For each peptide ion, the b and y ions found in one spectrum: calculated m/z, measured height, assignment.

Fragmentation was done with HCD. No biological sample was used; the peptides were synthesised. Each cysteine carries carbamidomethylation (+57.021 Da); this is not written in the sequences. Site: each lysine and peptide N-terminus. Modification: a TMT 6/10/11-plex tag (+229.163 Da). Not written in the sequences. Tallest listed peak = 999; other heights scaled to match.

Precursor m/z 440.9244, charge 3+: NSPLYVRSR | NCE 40
    431.25 (999) "b2+"
    175.12 (290) "y1+"
    344.21 (230) "b1+"
    641.38 (200) "b4+"
    445.76 (130) "y7++"
    262.15 (120) "y2+"
    489.28 (70) "y8++"
    517.32 (40) "y4+"
    680.38 (40) "y5+"
    804.45 (40) "b5+"
    890.52 (40) "y7+"
    259.16 (30) "y4++"
    340.70 (30) "y5++"
    418.25 (30) "y3+"
    528.30 (30) "b3+"
    397.24 (20) "y6++"
    530.31 (20) "b7++"
    793.47 (20) "y6+"
    977.55 (20) "y8+"
    903.51 (10) "b6+"

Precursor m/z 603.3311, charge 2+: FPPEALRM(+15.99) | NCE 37
    377.24 (999) "b1+"
    771.42 (516) "b5+"
    700.39 (451) "b4+"
    829.42 (370) "y7+"
    520.81 (226) "b7++"
    884.51 (193) "b6+"
    732.37 (97) "y6+"
    166.05 (81) "y1+"
    415.22 (81) "y7++"
    474.29 (81) "b2+"
    506.28 (64) "y4+"
    366.69 (32) "y6++"

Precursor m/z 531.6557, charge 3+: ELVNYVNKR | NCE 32
    685.41 (999) "b4+"
    709.92 (629) "b8++"
    848.47 (519) "b5+"
    617.88 (509) "y8++"
    472.30 (410) "b2+"
    571.37 (330) "b3+"
    175.12 (280) "y1+"
    359.21 (210) "b1+"
    561.34 (150) "y7++"
    1022.59 (140) "y6+"
    646.42 (100) "y3+"
    947.54 (100) "b6+"
    511.80 (80) "y6++"
    745.49 (80) "y4+"
    373.25 (60) "y4++"
    454.78 (60) "y5++"
    908.55 (60) "y5+"
    266.69 (50) "y2++"
    1061.58 (50) "b7+"

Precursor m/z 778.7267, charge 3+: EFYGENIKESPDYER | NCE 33
    934.48 (999) "b12++"
    467.22 (989) "y3+"
    175.12 (609) "y1+"
    784.92 (410) "b9++"
    1080.53 (380) "b14++"
    359.21 (310) "b1+"
    828.44 (310) "b10++"
    720.40 (280) "b8++"
    766.34 (260) "y6+"
    988.48 (250) "y14++"
    506.28 (200) "b2+"
    969.45 (200) "b6+"
    855.41 (190) "b5+"
    669.34 (170) "b3+"
    740.39 (170) "y10++"
    679.30 (160) "y5+"
    833.42 (150) "y12++"
    914.95 (130) "y13++"
    1082.54 (130) "b7+"
    626.82 (120) "y8++"
    726.37 (110) "b4+"
    895.38 (110) "y7+"
    1016.01 (100) "b13++"
    683.36 (90) "y9++"
    304.16 (60) "y2+"
    1252.64 (30) "y8+"

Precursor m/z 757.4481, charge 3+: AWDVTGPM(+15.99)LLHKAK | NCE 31
    602.31 (999) "b3+"
    376.28 (777) "y1+"
    447.31 (555) "y2+"
    471.32 (555) "y4++"
    941.63 (555) "y4+"
    301.21 (444) "b1+"
    701.38 (444) "b4+"
    802.43 (444) "b5+"
    835.02 (444) "y11++"
    804.57 (333) "y3+"
    859.45 (333) "b6+"
    487.29 (222) "b2+"
    527.86 (222) "y5++"
    734.96 (222) "y9++"
    785.48 (222) "y10++"
    912.52 (222) "b12++"
    985.57 (222) "y13++"
    402.79 (111) "y3++"
    584.40 (111) "y6++"
    892.53 (111) "y12++"
    948.03 (111) "b13++"
    1054.71 (111) "y5+"
    1103.54 (111) "b8+"
    1216.62 (111) "b9+"
    1329.71 (111) "b10+"